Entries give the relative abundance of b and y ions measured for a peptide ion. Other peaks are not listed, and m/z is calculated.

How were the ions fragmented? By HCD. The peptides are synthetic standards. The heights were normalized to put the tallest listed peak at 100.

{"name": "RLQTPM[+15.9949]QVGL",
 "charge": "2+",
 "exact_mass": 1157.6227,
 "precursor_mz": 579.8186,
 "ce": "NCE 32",
 "peak_list": [[1027.535,13,"b(9)"],[970.514,16,"b(8)"],[871.445,94,"b(7)"],[761.386,2,"y(7)"],[743.387,70,"b(6)"],[660.339,8,"y(6)"],[596.352,5,"b(5)"],[563.286,1,"y(5)"],[514.271,5,"b(9)^2"],[499.299,100,"b(4)"],[485.761,12,"b(8)^2"],[436.226,14,"b(7)^2"],[416.250,2,"y(4)"],[398.251,41,"b(3)"],[372.197,42,"b(6)^2"],[298.679,18,"b(5)^2"],[288.192,8,"y(3)"],[270.192,7,"b(2)"],[189.123,29,"y(2)"],[132.102,14,"y(1)"]]}

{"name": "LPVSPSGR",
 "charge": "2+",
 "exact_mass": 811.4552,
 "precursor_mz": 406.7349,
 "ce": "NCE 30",
 "peak_list": [[699.378,24,"y(7)"],[602.326,59,"y(6)"],[503.257,100,"y(5)"],[416.225,33,"y(4)"],[397.245,2,"b(4)"],[350.193,54,"y(7)^2"],[319.172,2,"y(3)"],[310.213,2,"b(3)"],[252.132,1,"y(5)^2"],[211.144,16,"b(2)"],[208.616,3,"y(4)^2"],[175.119,4,"y(1)"]]}

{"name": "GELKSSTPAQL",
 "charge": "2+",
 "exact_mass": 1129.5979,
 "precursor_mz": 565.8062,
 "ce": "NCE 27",
 "peak_list": [[999.511,17,"b(10)"],[944.541,6,"y(9)"],[871.452,67,"b(9)"],[831.457,8,"y(8)"],[800.415,3,"b(8)"],[703.362,100,"y(7)"],[602.314,8,"b(6)"],[529.298,6,"y(5)"],[515.282,4,"b(5)"],[500.259,18,"b(10)^2"],[472.774,1,"y(9)^2"],[436.230,24,"b(9)^2"],[428.250,51,"y(4)"],[400.711,23,"b(8)^2"],[352.185,1,"b(7)^2"],[331.198,3,"y(3)"],[300.155,7,"b(3)"],[260.160,31,"y(2)"],[187.071,17,"b(2)"],[132.102,9,"y(1)"]]}

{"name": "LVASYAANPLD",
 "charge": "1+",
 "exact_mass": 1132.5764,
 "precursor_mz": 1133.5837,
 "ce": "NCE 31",
 "peak_list": [[887.462,4,"b(9)"],[790.409,15,"b(8)"],[763.362,3,"y(7)"],[676.366,17,"b(7)"],[605.329,22,"b(6)"],[600.299,3,"y(6)"],[534.292,13,"b(5)"],[458.225,31,"y(4)"],[371.229,12,"b(4)"],[344.182,100,"y(3)"],[284.197,19,"b(3)"],[247.129,10,"y(2)"],[213.160,17,"b(2)"]]}

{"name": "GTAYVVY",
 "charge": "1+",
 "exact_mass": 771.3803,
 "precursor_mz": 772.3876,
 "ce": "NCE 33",
 "peak_list": [[591.314,7,"b(6)"],[492.245,75,"b(5)"],[393.177,100,"b(4)"],[281.150,24,"y(2)"],[230.114,44,"b(3)"],[182.081,22,"y(1)"],[159.076,10,"b(2)"]]}

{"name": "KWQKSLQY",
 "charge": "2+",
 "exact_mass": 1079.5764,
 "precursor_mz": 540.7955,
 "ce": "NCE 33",
 "peak_list": [[952.489,62,"y(7)"],[899.510,19,"b(7)"],[766.409,57,"y(6)"],[638.351,52,"y(5)"],[571.335,24,"b(4)"],[450.259,31,"b(7)^2"],[443.240,69,"b(3)"],[423.224,10,"y(3)"],[386.229,12,"b(6)^2"],[315.182,21,"b(2)"],[310.140,26,"y(2)"],[182.081,100,"y(1)"]]}

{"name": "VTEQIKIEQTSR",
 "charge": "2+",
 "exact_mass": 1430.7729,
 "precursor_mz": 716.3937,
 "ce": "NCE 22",
 "peak_list": [[1231.664,13,"y(10)"],[941.530,20,"b(8)"],[861.479,100,"y(7)"],[812.488,38,"b(7)"],[733.384,89,"y(6)"],[699.404,13,"b(6)"],[666.859,45,"y(11)^2"],[620.300,68,"y(5)"],[616.336,82,"y(10)^2"],[571.309,50,"b(5)"],[551.814,40,"y(9)^2"],[491.257,33,"y(4)"],[458.225,43,"b(4)"],[363.199,10,"y(3)"],[262.151,12,"y(2)"],[201.123,10,"b(2)"],[175.119,12,"y(1)"]]}

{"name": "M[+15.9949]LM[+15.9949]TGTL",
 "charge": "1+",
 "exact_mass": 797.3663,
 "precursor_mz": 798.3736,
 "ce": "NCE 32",
 "peak_list": [[667.279,11,"b(6)"],[538.254,22,"y(5)"],[509.210,19,"b(4)"],[408.162,100,"b(3)"],[261.127,93,"b(2)"]]}

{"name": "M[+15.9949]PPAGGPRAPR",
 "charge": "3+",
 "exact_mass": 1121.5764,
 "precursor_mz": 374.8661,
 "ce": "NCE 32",
 "peak_list": [[781.443,1,"y(8)"],[710.406,1,"y(7)"],[488.278,22,"y(10)^2"],[439.751,100,"y(9)^2"],[391.225,22,"y(8)^2"],[355.706,7,"y(7)^2"],[343.209,5,"y(3)"],[272.172,4,"y(2)"],[175.119,6,"y(1)"]]}

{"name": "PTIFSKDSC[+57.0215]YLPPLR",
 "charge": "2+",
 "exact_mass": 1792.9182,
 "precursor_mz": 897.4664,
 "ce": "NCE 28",
 "peak_list": [[1482.741,23,"y(12)"],[1335.673,32,"y(11)"],[1312.624,36,"b(11)"],[1248.641,14,"y(10)"],[1120.546,31,"y(9)"],[1005.519,21,"y(8)"],[918.487,4,"y(7)"],[876.446,8,"b(8)"],[848.940,10,"y(14)^2"],[798.416,20,"y(13)^2"],[789.414,7,"b(7)"],[758.456,6,"y(6)"],[741.874,14,"y(12)^2"],[674.387,10,"b(6)"],[668.340,3,"y(11)^2"],[624.824,4,"y(10)^2"],[595.393,8,"y(5)"],[482.309,100,"y(4)"],[459.260,9,"b(4)"],[385.256,8,"y(3)"],[312.192,17,"b(3)"],[199.108,11,"b(2)"],[175.119,8,"y(1)"]]}

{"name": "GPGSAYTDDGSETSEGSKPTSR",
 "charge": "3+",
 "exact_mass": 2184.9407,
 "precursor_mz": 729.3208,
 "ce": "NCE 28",
 "peak_list": [[1552.672,1,"y(15)"],[1437.645,2,"y(14)"],[1322.618,4,"y(13)"],[1265.597,2,"y(12)"],[1178.565,4,"y(11)"],[1137.433,1,"b(12)"],[1049.522,9,"y(10)"],[1016.440,42,"y(20)^2"],[987.930,19,"y(19)^2"],[948.474,17,"y(9)"],[944.414,53,"y(18)^2"],[908.895,100,"y(17)^2"],[864.337,2,"b(9)"],[861.442,8,"y(8)"],[827.364,85,"y(16)^2"],[776.840,36,"y(15)^2"],[749.310,2,"b(8)"],[732.400,25,"y(7)"],[719.326,22,"y(14)^2"],[675.378,6,"y(6)"],[661.813,21,"y(13)^2"],[634.283,3,"b(7)"],[633.302,4,"y(12)^2"],[589.786,4,"y(11)^2"],[588.346,7,"y(5)"],[533.235,8,"b(6)"],[525.265,7,"y(10)^2"],[474.741,4,"y(9)^2"],[460.251,39,"y(4)"],[431.225,2,"y(8)^2"],[370.172,20,"b(5)"],[366.704,7,"y(7)^2"],[338.193,1,"y(6)^2"],[299.135,18,"b(4)"],[294.677,2,"y(5)^2"],[262.151,2,"y(2)"],[212.103,16,"b(3)"],[175.119,2,"y(1)"],[155.081,17,"b(2)"]]}

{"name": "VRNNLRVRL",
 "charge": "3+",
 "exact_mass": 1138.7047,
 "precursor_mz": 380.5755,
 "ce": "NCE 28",
 "peak_list": [[597.347,12,"b(5)"],[520.825,2,"y(8)^2"],[504.812,5,"b(8)^2"],[484.263,88,"b(4)"],[442.775,100,"y(7)^2"],[426.762,13,"b(7)^2"],[387.271,77,"y(3)"],[385.753,13,"y(6)^2"],[377.228,57,"b(6)^2"],[370.220,23,"b(3)"],[328.732,13,"y(5)^2"],[299.177,2,"b(5)^2"],[288.203,17,"y(2)"],[272.190,7,"y(4)^2"],[256.177,15,"b(2)"],[242.635,8,"b(4)^2"],[194.139,2,"y(3)^2"],[132.102,15,"y(1)"]]}

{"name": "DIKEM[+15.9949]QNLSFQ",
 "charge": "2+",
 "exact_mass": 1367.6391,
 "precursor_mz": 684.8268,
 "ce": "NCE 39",
 "peak_list": [[875.393,5,"b(7)"],[761.350,4,"b(6)"],[633.291,4,"b(5)"],[538.258,2,"b(9)^2"],[494.742,1,"b(8)^2"],[486.256,9,"b(4)"],[438.200,2,"b(7)^2"],[381.177,2,"y(3)"],[357.213,2,"b(3)"],[294.145,36,"y(2)"],[229.118,5,"b(2)"],[147.076,100,"y(1)"]]}